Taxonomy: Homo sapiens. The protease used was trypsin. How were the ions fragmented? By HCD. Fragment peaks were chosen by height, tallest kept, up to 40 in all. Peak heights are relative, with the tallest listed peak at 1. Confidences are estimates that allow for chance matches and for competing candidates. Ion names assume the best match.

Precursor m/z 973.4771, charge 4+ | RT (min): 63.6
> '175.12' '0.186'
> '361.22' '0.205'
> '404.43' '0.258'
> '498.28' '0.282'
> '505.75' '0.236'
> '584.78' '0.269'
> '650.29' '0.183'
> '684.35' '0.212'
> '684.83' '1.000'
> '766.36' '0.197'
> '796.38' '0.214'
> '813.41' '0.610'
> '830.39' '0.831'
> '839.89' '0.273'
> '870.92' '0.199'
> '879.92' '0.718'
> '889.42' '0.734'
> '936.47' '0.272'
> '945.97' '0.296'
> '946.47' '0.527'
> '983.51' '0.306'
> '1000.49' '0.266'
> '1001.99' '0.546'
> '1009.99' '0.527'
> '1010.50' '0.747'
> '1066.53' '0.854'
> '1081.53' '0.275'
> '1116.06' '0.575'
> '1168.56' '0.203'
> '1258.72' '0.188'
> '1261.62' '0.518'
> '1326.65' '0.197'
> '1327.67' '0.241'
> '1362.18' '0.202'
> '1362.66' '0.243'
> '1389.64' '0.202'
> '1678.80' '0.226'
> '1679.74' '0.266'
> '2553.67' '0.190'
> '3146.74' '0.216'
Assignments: y1 175.12, y3 361.22, y4 498.28, y5 684.35, y6 813.41, y8 983.51, y13(2+) 796.38, y14(2+) 839.89, y15(2+) 889.42, y16(2+) 945.97, y17(2+) 1009.99, y18(2+) 1066.53, y19(2+) 1116.06, y21(2+) 1261.62, b9 1010.50, b9(2+) 505.75, b10 1081.53, b11 1168.56, b11(2+) 584.78, b13(2+) 684.83, b14(2+) 766.36, b15(2+) 830.39, b16(2+) 879.92, b17(2+) 936.47, b18(2+) 1000.49, b16-H2O(2+) 870.92, y16(2+) iso1 946.47
Candidates, best first:
1. HKELEGTSQASAEYQVLQIVSAMENYGIEWHSVR at M+1 | high
Modified residues: none
Molecular formula: C170H261N47O56S
Matched intensity: 79%
Cleavages seen: 18 of 33
Protein's organism: Homo sapiens
Neutral mass: 3889.879 Da (M+1 peak)